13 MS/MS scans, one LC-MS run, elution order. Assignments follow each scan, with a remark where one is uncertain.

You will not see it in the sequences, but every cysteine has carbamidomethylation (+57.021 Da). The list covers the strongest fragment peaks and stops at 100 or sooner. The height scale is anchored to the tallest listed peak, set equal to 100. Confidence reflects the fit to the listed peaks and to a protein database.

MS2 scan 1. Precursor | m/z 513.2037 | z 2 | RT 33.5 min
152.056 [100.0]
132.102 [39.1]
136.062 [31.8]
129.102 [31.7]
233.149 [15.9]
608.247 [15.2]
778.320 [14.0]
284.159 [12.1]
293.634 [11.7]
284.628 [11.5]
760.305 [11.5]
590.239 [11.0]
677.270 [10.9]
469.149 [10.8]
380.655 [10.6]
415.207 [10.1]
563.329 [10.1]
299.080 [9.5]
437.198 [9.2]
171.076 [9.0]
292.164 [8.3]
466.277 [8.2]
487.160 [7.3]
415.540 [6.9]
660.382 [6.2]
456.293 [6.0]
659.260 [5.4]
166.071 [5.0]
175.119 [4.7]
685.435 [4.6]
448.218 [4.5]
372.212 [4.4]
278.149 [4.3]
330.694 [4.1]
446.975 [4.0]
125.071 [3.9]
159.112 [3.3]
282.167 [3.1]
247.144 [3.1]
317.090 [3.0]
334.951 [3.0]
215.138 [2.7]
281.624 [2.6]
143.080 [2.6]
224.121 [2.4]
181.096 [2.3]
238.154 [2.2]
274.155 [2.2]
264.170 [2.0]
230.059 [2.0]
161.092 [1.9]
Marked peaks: 132.102: y1; 233.149: y2; 292.164: b2; 215.138: y2-H2O; 274.155: b2-H2O; 448.218: b4-H3PO4; 608.247: b5-H3PO4; 264.170: a2
What it could be:
1. KYS[+79.9663]SCSTI, 65%
2. KYSS[+79.9663]CSTI, 30%
Localization is not certain.

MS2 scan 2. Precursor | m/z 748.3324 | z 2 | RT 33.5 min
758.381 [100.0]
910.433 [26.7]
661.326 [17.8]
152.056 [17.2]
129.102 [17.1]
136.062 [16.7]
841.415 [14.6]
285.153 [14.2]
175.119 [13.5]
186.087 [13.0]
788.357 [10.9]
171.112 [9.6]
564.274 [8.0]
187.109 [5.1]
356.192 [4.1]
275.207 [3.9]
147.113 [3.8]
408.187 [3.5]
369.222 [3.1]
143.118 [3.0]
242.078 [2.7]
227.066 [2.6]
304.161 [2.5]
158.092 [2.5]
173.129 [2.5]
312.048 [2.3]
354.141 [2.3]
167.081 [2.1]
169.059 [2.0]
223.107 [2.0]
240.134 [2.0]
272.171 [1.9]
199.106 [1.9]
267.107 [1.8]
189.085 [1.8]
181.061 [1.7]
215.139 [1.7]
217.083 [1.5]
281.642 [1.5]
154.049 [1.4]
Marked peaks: 175.119: y1; 304.161: y2; 564.274: y4; 661.326: y5; 758.381: y6; 171.112: b2; 285.153: b3; 356.192: b4; 158.092: y1-NH3; 841.415: y7-H3PO4; 143.118: a2; 186.087: int AN
What it could be:
1. VANANST[+79.9663]PPPYER, 90%
2. VANANS[+79.9663]TPPPYER, 5%
Localization is not certain.
Monoisotopic mass: 1494.6504 Da
Error: -0.1 ppm
Bond coverage: 8 of 12
Cleavage: one end was not made by the enzyme

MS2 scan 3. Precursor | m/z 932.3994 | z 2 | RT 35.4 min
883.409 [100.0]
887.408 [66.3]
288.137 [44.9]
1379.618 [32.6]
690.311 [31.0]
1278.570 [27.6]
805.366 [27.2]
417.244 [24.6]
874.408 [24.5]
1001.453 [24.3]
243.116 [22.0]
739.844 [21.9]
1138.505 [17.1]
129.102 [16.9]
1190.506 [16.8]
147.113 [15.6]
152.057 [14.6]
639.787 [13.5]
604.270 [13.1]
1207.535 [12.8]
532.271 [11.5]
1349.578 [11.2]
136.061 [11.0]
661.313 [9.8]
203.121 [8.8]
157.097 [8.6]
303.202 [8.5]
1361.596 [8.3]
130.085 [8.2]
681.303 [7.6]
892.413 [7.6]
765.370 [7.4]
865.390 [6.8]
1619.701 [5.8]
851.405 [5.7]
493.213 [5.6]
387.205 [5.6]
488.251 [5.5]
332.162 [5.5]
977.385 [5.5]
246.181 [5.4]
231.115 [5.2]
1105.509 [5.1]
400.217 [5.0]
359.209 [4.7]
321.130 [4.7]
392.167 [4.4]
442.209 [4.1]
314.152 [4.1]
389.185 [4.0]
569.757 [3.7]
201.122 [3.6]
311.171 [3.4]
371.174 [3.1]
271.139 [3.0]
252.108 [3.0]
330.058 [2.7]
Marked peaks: 147.113: y1; 246.181: y2; 303.202: y3; 417.244: y4; 532.271: y5; 661.313: y6; 887.408: y8; 1001.453: y9; 1138.505: y10; 569.757: y10^2+; 157.097: b2; 288.137: b3; 387.205: b4; 488.251: b5; 977.385: b9; 130.085: y1-NH3; 400.217: y4-NH3; 1207.535: y11-H3PO4; 604.270: y11-H3PO4^2+; 1278.570: y12-H3PO4; 639.787: y12-H3PO4^2+; 1379.618: y13-H3PO4; 690.311: y13-H3PO4^2+; 739.844: y14-H3PO4^2+; 805.366: y15-H3PO4^2+; 765.370: b8-H3PO4; 1105.509: b11-H3PO4; 1349.578: b13-H3PO4; 1619.701: b16-H3PO4; 129.102: a2; 359.209: a4; 883.409: p-H3PO4^2+; 201.122: int VT; 203.121: int VM-CO; 231.115: int VM; 252.108: int HN; 271.139: int NGV; 314.152: int MVT-H2O; 332.162: int MVT
What it could be:
1. GVMVTAS[+79.9663]HNPEEDNGVK, 99%
Monoisotopic mass: 1862.7870 Da
Error: -1.5 ppm
Bond coverage: 13 of 16
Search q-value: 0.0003
Cleavage: one end was not made by the enzyme

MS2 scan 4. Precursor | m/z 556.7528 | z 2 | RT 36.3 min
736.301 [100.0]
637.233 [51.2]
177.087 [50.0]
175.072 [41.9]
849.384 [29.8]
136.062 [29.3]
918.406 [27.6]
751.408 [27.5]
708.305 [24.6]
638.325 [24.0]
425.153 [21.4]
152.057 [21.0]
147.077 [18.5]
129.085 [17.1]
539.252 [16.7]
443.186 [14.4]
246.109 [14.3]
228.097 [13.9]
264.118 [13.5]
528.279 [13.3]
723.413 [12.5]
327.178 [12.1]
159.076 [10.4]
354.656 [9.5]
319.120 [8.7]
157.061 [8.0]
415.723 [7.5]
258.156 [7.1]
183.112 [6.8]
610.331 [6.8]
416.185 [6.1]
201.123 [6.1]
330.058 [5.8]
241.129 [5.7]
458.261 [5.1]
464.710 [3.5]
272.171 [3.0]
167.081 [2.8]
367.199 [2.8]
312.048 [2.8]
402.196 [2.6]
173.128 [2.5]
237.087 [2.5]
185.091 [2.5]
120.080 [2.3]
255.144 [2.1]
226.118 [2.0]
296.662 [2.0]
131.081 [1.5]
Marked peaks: 177.087: y2; 264.118: y3; 258.156: b2; 425.153: b3; 637.233: b5; 319.120: b5^2+; 736.301: b6; 849.384: b7; 159.076: y2-H2O; 246.109: y3-H2O; 458.261: y5-H2O; 241.129: b2-NH3; 327.178: b3-H3PO4; 539.252: b5-H3PO4; 638.325: b6-H3PO4; 751.408: b7-H3PO4; 918.406: b8-H2O; 708.305: a6; 147.077: int SS-CO; 157.061: int SS-H2O; 173.128: int IS-CO; 175.072: int SS; 183.112: int IS-H2O; 201.123: int IS
What it could be:
1. TRS[+79.9663]PDVISSA, 99%
Monoisotopic mass: 1111.4911 Da
Error: -0.0 ppm
Bond coverage: 6 of 9
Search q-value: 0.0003
Cleavage: one end was not made by the enzyme

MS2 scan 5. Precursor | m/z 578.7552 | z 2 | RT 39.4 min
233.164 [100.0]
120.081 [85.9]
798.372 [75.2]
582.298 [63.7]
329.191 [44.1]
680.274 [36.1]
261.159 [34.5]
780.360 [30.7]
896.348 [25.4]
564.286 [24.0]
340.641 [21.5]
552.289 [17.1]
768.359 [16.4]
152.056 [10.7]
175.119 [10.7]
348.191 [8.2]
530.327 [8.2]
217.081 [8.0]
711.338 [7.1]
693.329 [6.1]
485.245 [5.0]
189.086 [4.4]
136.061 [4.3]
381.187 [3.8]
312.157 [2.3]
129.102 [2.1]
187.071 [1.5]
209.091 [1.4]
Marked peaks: 175.119: y1; 329.191: y3; 680.274: y6; 340.641: y6^2+; 896.348: y8; 261.159: b2; 348.191: b3; 485.245: y5-H3PO4; 582.298: y6-H3PO4; 711.338: y7-H3PO4; 798.372: y8-H3PO4; 233.164: a2; 189.086: int SE-CO; 217.081: int SE; 120.081: Imm-F
What it could be:
1. FLSEPSS[+79.9663]PGR, 80%
2. FLSEPS[+79.9663]SPGR, 15%
Localization is not certain.

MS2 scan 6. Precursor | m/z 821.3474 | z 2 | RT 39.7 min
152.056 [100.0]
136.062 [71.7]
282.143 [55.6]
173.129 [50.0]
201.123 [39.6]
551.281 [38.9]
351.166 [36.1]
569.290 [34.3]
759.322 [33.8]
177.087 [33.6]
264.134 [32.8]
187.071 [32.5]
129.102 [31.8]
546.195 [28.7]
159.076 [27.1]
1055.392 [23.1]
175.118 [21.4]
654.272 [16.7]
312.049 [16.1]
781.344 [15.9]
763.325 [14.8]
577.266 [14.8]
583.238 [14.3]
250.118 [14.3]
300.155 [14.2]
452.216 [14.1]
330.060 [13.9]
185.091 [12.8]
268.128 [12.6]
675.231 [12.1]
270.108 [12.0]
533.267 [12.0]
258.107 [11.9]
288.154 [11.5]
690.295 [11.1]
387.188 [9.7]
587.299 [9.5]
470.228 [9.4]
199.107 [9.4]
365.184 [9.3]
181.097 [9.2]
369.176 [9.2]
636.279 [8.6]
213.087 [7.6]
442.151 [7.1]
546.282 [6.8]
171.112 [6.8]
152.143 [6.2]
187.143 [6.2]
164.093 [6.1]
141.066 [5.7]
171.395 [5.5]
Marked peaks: 177.087: y2; 690.295: y7; 1055.392: y10; 201.123: b2; 288.154: b3; 587.299: b6; 159.076: y2-H2O; 759.322: y8-H3PO4; 569.290: b6-H2O; 173.129: a2; 258.107: int GEA; 282.143: int PTT-H2O; 300.155: int PTT; 387.188: int SPTT
What it could be:
1. TVSPTTPTS[+79.9663]PTEGEAS, 75%

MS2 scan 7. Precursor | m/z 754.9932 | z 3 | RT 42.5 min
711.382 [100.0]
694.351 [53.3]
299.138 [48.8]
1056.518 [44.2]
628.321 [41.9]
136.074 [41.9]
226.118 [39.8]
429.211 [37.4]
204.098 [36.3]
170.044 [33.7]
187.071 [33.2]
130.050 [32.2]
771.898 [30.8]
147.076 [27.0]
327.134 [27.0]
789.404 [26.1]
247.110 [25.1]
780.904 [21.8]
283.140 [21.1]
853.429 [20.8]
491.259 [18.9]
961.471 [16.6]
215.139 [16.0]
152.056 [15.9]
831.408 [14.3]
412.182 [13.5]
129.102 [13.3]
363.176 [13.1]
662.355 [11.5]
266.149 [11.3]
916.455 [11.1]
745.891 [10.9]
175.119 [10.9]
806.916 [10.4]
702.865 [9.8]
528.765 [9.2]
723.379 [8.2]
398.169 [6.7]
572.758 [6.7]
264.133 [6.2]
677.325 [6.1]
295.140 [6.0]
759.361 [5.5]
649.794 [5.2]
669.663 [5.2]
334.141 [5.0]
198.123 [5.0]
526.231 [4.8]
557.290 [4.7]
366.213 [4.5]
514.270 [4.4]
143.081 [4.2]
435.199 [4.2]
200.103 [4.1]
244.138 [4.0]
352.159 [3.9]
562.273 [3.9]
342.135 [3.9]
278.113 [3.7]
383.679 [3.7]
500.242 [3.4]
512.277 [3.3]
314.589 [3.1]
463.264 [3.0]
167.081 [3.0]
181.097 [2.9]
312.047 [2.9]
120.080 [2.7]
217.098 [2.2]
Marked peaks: 147.076: y1; 204.098: y2; 429.211: y4; 500.242: y5; 694.351: y7; 831.408: y8; 1056.518: y10; 528.765: y10^2+; 327.134: b2; 398.169: b3; 526.231: b4; 130.050: y1-NH3; 187.071: y2-NH3; 412.182: y4-NH3; 677.325: y7-NH3; 299.138: a2; 198.123: int PQ-CO; 200.103: int AQ; 226.118: int PQ; 266.149: int PPA; 283.140: int PQG; 363.176: int PQH; 491.259: int PPAPQ; 628.321: int PQHPPA; 136.074: Imm-Y
What it could be:
1. YYAQTS[+79.9663]PQGMPQHPPAPQGQ, 85%
2. YYAQT[+79.9663]SPQGMPQHPPAPQGQ, 15%
Localization is not certain.
Monoisotopic mass: 2261.9565 Da
Error: +0.6 ppm
Bond coverage: 10 of 19
Cleavage: one end was not made by the enzyme

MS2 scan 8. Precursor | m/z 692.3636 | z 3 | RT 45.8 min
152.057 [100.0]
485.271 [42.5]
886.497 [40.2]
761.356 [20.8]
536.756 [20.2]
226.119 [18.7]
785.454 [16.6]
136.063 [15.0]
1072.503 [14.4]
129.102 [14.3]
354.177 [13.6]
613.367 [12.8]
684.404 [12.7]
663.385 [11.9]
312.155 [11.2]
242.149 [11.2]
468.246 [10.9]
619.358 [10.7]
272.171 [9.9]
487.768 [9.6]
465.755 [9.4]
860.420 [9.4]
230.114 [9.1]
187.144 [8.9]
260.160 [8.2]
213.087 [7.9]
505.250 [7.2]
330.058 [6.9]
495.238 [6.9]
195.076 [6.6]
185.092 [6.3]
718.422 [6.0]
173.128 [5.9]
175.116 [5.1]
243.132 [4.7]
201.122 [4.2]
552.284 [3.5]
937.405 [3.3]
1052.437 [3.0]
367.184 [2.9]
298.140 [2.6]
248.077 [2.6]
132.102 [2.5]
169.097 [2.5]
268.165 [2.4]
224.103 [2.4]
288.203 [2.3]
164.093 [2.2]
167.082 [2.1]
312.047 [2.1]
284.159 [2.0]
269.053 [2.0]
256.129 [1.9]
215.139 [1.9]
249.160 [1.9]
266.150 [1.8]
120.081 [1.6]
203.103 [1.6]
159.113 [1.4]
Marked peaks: 132.102: y1; 260.160: y2; 485.271: y4; 613.367: y5; 684.404: y6; 785.454: y7; 886.497: y8; 269.053: b2; 761.356: b7; 860.420: b8; 495.238: b9^2+; 242.149: y2-H2O; 243.132: y2-NH3; 468.246: y4-NH3; 663.385: b7-H3PO4; 1072.503: b10-H2O; 536.756: b10-H2O^2+; 169.097: int PA; 173.128: int TV-CO; 185.092: int TT-H2O; 201.122: int TV; 203.103: int TT; 226.119: int PQ; 268.165: int PAV; 354.177: int PQQ
What it could be:
1. TS[+79.9663]PKPAVVETVTTAKPQQI, 85%
2. T[+79.9663]SPKPAVVETVTTAKPQQI, 15%
Localization is not certain.
Monoisotopic mass: 2074.0711 Da
Error: -1.0 ppm
Bond coverage: 11 of 18
Cleavage: one end was not made by the enzyme

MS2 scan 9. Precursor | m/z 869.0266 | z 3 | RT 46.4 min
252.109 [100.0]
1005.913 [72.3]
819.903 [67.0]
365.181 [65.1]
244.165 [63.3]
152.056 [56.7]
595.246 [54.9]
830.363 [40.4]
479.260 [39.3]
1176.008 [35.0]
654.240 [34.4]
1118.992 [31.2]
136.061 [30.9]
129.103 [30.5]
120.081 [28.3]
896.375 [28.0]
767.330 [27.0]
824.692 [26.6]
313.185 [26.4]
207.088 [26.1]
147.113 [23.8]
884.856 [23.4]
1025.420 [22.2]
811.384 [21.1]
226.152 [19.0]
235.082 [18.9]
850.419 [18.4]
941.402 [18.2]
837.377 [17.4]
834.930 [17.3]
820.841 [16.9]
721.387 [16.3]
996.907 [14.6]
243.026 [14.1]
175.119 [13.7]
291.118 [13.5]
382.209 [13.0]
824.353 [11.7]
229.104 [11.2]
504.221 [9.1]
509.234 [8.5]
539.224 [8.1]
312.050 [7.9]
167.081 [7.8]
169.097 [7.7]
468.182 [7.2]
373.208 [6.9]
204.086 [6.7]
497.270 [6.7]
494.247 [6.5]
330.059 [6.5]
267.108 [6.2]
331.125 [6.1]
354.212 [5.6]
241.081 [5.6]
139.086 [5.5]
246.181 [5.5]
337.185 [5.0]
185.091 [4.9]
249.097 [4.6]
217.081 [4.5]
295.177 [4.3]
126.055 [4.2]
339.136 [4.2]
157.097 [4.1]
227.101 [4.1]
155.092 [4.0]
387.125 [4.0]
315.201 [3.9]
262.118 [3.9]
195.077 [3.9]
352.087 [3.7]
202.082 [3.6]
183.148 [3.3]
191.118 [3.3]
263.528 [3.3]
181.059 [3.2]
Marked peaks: 147.113: y1; 244.165: y2; 595.246: y5; 837.377: y7; 252.109: b2; 339.136: b3; 468.182: b4; 539.224: b5; 654.240: b6; 767.330: b7; 896.375: b8; 1025.420: b9; 884.856: b15^2+; 941.402: b16^2+; 1005.913: b17^2+; 129.103: y1-H2O; 313.185: y3-H3PO4; 157.097: y3-H3PO4^2+; 497.270: y5-H3PO4; 235.082: b2-NH3; 996.907: b17-H2O^2+; 167.081: int PS-H2O; 185.091: int PS; 202.082: int NS; 217.081: int SE; 227.101: int EP; 249.097: int EH-H2O; 262.118: int FN; 267.108: int EH; 331.125: int NSE; 352.087: int PSS[+79.9663]; 509.234: int EHEL; 120.081: Imm-F
What it could be:
1. HNSEADLEESFNEHELEPSS[+79.9663]PK, 99%
Monoisotopic mass: 2604.0653 Da
Error: -2.8 ppm
Bond coverage: 13 of 21
Cleavage: one end was not made by the enzyme

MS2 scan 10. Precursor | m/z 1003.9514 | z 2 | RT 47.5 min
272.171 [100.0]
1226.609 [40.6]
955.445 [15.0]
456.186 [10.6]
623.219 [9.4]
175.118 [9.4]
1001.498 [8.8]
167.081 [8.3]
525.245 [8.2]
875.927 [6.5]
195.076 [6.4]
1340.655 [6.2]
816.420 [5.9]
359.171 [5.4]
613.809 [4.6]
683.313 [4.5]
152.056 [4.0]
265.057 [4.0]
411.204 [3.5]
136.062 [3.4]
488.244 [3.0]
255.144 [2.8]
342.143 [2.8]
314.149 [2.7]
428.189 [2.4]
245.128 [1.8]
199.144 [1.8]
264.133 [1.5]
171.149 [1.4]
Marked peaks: 175.118: y1; 272.171: y2; 488.244: y4; 816.420: y7; 1001.498: y9; 1226.609: y11; 613.809: y11^2+; 1340.655: y12; 255.144: y2-NH3; 875.927: y16-H3PO4^2+; 683.313: b7-H3PO4; 245.128: int PF; 265.057: int PS[+79.9663]; 359.171: int PFN; 623.219: int PS[+79.9663]PFN
What it could be:
1. SAPS[+79.9663]PFNPQGQSQITDPR, 90%
Monoisotopic mass: 2005.8895 Da
Error: -0.6 ppm
Bond coverage: 7 of 17
Cleavage: one end was not made by the enzyme

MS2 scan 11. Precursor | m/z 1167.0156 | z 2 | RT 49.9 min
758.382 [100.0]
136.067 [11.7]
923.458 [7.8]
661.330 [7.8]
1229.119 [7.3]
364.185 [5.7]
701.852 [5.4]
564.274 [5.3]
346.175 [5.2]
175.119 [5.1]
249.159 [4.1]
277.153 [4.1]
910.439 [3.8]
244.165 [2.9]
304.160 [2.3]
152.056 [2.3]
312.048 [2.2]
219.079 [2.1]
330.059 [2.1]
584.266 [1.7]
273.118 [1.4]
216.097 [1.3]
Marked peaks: 175.119: y1; 304.160: y2; 564.274: y4; 661.330: y5; 758.382: y6; 277.153: b2; 364.185: b3; 346.175: b3-H2O; 249.159: a2; 216.097: int SQ; 219.079: int SM; 273.118: int SQG; 584.266: int PPPYE
What it could be:
1. YLSMSQGAVANANST[+79.9663]PPPYER, 45%
2. YLSMSQGAVANANS[+79.9663]TPPPYER, 25%
3. YLSMS[+79.9663]QGAVANANSTPPPYER, 15%
Localization is not certain.

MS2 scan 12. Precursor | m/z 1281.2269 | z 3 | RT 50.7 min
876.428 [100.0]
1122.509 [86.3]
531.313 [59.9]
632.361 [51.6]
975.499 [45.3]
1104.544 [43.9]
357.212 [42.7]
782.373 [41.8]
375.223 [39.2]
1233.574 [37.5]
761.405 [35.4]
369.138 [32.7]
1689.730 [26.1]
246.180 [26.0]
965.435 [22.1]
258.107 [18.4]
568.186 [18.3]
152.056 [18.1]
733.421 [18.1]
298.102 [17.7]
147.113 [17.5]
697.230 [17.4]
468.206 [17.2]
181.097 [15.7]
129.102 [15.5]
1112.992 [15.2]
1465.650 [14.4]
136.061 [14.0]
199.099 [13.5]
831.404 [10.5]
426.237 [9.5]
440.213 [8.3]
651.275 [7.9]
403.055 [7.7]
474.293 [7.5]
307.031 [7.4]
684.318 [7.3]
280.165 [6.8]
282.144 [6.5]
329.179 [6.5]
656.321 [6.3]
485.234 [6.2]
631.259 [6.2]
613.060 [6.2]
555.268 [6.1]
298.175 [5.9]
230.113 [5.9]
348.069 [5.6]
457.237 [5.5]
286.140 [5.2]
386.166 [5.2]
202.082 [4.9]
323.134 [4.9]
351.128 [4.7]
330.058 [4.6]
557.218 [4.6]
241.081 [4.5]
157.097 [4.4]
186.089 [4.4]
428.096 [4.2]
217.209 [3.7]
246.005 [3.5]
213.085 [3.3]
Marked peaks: 147.113: y1; 246.180: y2; 375.223: y3; 474.293: y4; 531.313: y5; 632.361: y6; 761.405: y7; 876.428: y8; 975.499: y9; 1104.544: y10; 1233.574: y11; 186.089: b2; 386.166: b4; 485.234: b5; 129.102: y1-H2O; 357.212: y3-H2O; 1689.730: y15-H3PO4; 1122.509: y20-H3PO4^2+; 298.102: b3-NH3; 369.138: b4-NH3; 468.206: b5-NH3; 782.373: b8-NH3; 457.237: a5; 157.097: int GV; 202.082: int SN; 230.113: int TQ; 258.107: int QE; 280.165: int PTV-H2O; 286.140: int GVE; 298.175: int PTV; 329.179: int TVQ; 426.237: int PTVQ; 684.318: int PTVQEE
What it could be:
1. QGEAVSNIQENTQTPTVQEES[+79.9663]EEEEVDETGVEVK, 80%
2. QGEAVSNIQENTQTPT[+79.9663]VQEESEEEEVDETGVEVK, 5%
Localization is not certain.

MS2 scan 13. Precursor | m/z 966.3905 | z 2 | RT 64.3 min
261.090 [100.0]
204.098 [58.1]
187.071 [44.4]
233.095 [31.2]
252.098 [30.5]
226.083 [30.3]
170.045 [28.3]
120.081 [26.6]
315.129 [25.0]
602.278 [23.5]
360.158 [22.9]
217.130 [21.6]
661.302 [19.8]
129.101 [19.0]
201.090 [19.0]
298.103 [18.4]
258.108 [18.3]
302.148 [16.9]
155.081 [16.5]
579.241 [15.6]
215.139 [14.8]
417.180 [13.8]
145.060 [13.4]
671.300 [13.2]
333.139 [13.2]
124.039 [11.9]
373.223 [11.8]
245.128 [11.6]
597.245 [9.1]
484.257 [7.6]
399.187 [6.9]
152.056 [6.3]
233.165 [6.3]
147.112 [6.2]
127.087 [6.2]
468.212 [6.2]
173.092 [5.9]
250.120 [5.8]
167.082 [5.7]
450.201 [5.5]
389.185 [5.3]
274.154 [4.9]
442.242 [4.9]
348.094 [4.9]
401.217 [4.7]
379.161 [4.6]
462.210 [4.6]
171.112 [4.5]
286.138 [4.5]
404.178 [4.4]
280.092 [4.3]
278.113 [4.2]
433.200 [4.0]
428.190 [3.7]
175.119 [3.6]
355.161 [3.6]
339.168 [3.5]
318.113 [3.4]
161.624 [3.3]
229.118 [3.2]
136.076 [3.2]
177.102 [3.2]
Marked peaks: 204.098: y2; 333.139: y3; 404.178: y4; 602.278: y6; 261.090: b2; 360.158: b3; 417.180: b4; 661.302: b6; 187.071: y2-NH3; 315.129: y3-H2O; 671.300: y7-H3PO4; 233.095: a2; 389.185: a4; 127.087: int GP-CO; 155.081: int GP; 173.092: int TA; 229.118: int EV; 245.128: int PF; 258.108: int QE; 286.138: int EVG; 302.148: int GPF; 399.187: int PTAE; 401.217: int VGPF; 120.081: Imm-F
What it could be:
1. MEVGPFSTGQES[+79.9663]PTAENA, 85%
Monoisotopic mass: 1930.7656 Da
Error: +0.4 ppm
Bond coverage: 8 of 17
Cleavage: one end was not made by the enzyme

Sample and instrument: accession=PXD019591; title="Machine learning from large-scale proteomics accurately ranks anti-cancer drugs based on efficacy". Sample origin: Homo sapiens. Conditions of this sample: material: cancer cell line. Proteins were subjected to digestion with trypsin. Spectra from Q Exactive Plus.